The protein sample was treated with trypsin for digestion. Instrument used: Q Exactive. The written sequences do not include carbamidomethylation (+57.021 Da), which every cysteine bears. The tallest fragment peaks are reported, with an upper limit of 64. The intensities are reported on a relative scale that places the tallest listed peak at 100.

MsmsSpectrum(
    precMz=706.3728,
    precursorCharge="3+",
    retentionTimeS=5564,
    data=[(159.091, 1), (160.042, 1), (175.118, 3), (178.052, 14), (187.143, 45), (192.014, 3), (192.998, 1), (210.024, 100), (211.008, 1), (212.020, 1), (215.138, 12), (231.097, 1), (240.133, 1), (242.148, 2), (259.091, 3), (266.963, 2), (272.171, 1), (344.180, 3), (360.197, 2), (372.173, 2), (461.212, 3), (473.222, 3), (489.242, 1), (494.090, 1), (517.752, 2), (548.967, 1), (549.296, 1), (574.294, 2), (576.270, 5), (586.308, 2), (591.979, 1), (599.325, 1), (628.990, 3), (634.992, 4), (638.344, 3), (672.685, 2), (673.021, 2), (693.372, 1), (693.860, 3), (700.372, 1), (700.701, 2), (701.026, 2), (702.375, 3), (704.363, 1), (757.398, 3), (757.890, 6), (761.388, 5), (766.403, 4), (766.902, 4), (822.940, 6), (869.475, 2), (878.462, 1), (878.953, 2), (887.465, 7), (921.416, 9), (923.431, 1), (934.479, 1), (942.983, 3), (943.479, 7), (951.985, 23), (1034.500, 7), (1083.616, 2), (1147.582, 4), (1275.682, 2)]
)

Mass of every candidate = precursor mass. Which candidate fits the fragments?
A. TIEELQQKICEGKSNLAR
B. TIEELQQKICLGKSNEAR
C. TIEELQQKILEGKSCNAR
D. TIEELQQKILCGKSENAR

Answer: D
Matched ions (b and y): 17 for A, 21 for B, 20 for C and 23 for D.

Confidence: 0.99
Peak identities: y1+ = 175.118 | a2+ = 187.143 | b2+ = 215.138 | internal EE-CO = 231.097 | internal LQ = 242.148 | internal EE = 259.091 | b3+ = 344.180 | y3+ = 360.197 | internal IEE = 372.173 | y8++ = 461.212 | b4+ = 473.222 | y4+ = 489.242 | y9++ = 517.752 | y10++ = 574.294 | y5+ = 576.270 | b5+ = 586.308 | y15+++ = 591.979 | y16+++ = 634.992 | y11++ = 638.344 | y17+++ = 672.685 | y17+++ 13C = 673.021 | y12-H2O++ = 693.372 | y12-NH3++ = 693.860 | precursor-H2O+++ = 700.372 | precursor-NH3+++ = 700.701 | y12++ = 702.375 | y6+ = 704.363 | y13-H2O++ = 757.398 | y13-NH3++ = 757.890 | y7+ = 761.388 | y13++ = 766.403 | y13++ 13C = 766.902 | y14++ = 822.940 | y15-H2O++ = 878.462 | y15-NH3++ = 878.953 | y15++ = 887.465 | y8+ = 921.416 | y16-H2O++ = 942.983 | y16-NH3++ = 943.479 | y16++ = 951.985 | y9+ = 1034.500 | y10+ = 1147.582 | y11+ = 1275.682